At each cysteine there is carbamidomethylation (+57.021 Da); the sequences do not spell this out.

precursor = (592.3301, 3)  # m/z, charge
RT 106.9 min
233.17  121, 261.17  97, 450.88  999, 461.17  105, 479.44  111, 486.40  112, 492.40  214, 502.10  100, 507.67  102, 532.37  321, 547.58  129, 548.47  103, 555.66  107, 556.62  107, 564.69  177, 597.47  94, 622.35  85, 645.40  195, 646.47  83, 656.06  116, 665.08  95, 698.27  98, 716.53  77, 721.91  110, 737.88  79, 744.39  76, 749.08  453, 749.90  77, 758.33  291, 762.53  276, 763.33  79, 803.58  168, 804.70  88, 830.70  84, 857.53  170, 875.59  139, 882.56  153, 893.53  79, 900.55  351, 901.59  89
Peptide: FISVSLDLPSAIAQWK
Certainty: secure, 99%
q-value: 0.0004
From protein: Thiol peroxidase, putative (tpx, Q601B9)
Protein positions: 76-91
Species: Mesomycoplasma hyopneumoniae
Ion assignments:
y8++	450.88
y14-H2O++	749.08
y8	900.55
y4	532.37
y14++	758.33
b7	762.53
y5	645.40
b8-H2O	857.53
y7	803.58
y8-H2O	882.56
b8	875.59
a2	233.17
y12-H2O++	656.06
b14++	721.91
y9++	507.67
b2	261.17
y12++	665.08
y8 iso1	901.59
y7 iso1	804.70
b12++	622.35
y5 iso1	646.47
y6	716.53
b7-H2O	744.39

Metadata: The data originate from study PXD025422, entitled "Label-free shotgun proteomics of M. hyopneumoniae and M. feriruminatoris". The study's record names Mesomycoplasma hyopneumoniae 232 and Mycoplasma feriruminatoris. The sample: strain: 232; material: cells; medium: Hayflick medium without glucose with 0.5% sodium pyruvate; time: 48 h growth. The digestion used trypsin. The instrument in this experiment was LTQ Orbitrap Velos; ions were fragmented by CID. Fragment tolerance: 0.5 m/z.